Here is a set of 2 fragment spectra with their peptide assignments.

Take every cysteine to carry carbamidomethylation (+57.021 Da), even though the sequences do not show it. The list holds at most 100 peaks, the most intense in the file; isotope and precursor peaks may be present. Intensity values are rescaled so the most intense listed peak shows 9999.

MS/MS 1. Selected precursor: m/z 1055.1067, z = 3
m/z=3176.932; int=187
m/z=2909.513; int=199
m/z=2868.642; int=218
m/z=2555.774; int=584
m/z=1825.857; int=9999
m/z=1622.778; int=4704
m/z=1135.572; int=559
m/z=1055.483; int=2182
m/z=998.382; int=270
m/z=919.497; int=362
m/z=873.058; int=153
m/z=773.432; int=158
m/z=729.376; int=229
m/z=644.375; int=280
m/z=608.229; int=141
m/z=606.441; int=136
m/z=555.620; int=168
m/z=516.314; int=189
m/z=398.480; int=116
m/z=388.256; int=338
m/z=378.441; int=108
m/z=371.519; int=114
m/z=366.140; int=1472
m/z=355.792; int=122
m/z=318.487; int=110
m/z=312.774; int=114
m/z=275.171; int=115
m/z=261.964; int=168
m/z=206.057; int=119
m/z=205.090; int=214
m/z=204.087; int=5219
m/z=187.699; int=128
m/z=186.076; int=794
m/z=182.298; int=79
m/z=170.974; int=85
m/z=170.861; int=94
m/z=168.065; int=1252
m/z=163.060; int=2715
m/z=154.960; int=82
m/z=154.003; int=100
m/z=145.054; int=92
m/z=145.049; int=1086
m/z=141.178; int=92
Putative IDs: {"SSAN(HexNAc2Hex7)QSEFQQQIQK": "90%"}
Modified residues: an N-glycan of composition HexNAc2Hex7 on N4 | Formula: C125H203N23O71 | Calculated mass: 3162.2981 Da | Precursor neutral mass: 3162.298 Da | Stretches of unproven order: S1-Q5, S6-E7, F8-Q9, Q13-K14
Assigned peaks:
1825.857	Y1
204.087	HexNAc oxonium
1622.778	Y0
366.140	HexHexNAc oxonium
168.065	HexNAc-2H2O oxonium
186.076	HexNAc-H2O oxonium
1135.572	y(9)
919.497	y(7)
388.256	y(3)
644.375	y(5)
205.090	HexNAc oxonium+i
516.314	y(4)
275.171	y(2)

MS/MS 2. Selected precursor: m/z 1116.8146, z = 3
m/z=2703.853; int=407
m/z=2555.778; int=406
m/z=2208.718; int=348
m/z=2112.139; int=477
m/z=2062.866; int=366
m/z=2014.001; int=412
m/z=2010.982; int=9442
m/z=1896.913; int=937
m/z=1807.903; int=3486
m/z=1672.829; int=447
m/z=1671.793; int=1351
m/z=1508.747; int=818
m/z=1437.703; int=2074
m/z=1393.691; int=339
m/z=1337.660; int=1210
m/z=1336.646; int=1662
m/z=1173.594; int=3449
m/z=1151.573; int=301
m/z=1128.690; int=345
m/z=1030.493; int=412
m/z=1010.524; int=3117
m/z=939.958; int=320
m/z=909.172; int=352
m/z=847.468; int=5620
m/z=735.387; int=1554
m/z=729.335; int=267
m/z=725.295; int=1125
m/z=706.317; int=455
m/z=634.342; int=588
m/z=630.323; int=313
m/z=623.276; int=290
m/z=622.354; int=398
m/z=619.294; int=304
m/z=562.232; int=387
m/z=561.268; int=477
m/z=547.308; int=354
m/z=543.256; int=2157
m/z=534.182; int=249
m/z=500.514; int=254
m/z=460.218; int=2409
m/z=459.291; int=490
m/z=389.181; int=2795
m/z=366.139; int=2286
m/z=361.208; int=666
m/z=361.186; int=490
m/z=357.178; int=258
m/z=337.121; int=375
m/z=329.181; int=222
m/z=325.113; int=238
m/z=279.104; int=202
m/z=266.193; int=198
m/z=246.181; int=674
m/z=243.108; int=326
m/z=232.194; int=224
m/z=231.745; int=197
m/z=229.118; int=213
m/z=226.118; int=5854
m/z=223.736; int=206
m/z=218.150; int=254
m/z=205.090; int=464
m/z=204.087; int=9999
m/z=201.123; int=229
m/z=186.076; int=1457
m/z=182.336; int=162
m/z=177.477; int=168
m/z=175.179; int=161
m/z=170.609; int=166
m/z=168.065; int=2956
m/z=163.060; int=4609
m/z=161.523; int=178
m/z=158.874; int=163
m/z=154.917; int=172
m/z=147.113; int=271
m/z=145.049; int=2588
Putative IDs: {"DLQNFLEN(HexNAc2Hex7)VTSSVDVK": "90%"}
Modified residues: an N-glycan of composition HexNAc2Hex7 on N8 | Formula: C136H222N22O74 | Calculated mass: 3347.4285 Da | Precursor neutral mass: 3347.422 Da | Stretches of unproven order: D1-L2, N4-V9, S12-V13
Assigned peaks:
204.087	HexNAc oxonium
2010.982	Y1
1807.903	Y0
1173.594	y(11)-17
168.065	HexNAc-2H2O oxonium
366.139	HexHexNAc oxonium
735.387	y(7)
186.076	HexNAc-H2O oxonium
246.181	y(2)
361.208	y(3)
634.342	y(6)
205.090	HexNAc oxonium+i
547.308	y(5)
243.108	int(QN)
147.113	y(1)
357.178	b(3)
201.123	a(2)
329.181	a(3)
229.118	b(2)

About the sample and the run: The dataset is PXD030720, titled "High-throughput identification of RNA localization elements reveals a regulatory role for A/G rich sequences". Species sampled: Mus musculus. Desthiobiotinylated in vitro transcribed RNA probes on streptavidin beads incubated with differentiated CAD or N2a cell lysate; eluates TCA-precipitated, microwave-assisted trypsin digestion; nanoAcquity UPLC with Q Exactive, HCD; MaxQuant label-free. Digestion: trypsin. The instrument in this experiment was Q Exactive HF. The software merged each recognised isotope cluster into one peak at charge 1.